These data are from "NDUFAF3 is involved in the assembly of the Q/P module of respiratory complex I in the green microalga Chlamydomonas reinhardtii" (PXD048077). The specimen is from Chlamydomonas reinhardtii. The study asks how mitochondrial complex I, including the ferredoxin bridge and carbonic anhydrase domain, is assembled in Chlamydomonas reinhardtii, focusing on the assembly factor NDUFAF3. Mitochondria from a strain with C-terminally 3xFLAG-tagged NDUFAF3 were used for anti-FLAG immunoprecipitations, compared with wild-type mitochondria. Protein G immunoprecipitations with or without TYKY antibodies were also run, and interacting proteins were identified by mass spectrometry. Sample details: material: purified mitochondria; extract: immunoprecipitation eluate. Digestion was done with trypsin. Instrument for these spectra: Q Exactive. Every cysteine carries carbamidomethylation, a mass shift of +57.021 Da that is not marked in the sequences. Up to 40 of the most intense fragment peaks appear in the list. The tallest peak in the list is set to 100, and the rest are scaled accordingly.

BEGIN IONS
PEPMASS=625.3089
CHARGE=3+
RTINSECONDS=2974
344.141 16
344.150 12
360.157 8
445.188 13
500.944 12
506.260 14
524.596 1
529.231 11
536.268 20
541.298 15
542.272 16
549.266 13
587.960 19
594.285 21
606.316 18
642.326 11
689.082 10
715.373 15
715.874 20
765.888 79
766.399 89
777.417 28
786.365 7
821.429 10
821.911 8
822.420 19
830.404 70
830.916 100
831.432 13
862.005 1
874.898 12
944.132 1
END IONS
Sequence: DVETFAMRFPTIGFDK
Probability: 90%
Cleavages seen: 5 of 15; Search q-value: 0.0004; Order taken from the database: D1-V2, F5-A6, M7-F9, P10-K16
Ion assignments: y13++ = 765.888, y14++ = 830.404, y7+ = 777.417, y12++ M+1 = 715.874, y10++ = 606.316, b3+ = 344.141, y12++ = 715.373, b4+ = 445.188, b9++ = 549.266, y14-NH3++ = 821.911